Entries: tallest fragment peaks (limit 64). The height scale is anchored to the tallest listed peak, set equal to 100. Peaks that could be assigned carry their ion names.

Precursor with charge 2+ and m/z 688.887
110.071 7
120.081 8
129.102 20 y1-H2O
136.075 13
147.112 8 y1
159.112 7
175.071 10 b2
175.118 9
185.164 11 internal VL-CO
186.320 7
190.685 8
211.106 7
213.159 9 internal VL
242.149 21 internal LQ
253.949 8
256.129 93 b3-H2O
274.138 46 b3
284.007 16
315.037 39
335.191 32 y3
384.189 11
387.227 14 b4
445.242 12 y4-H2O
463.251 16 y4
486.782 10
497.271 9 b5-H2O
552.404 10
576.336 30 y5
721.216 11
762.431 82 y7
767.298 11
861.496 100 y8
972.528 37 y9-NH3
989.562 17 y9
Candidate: SSVLQVSVLQSTK as its M+1 isotope (90%)
Theoretical neutral mass: 1374.7718 Da | Matched intensity: 76% | Bonds covered: 9 of 12 | Protein match: 2',5'-phosphodiesterase 12 (PDE12, Q6L8Q7) | Precursor neutral mass: 1375.759 Da (M+1 peak) | Residues whose order the peaks leave open: S7-V8, S11-T12

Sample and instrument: Organism of origin: Homo sapiens. Digestion: trypsin. MS2 fragmentation method: HCD.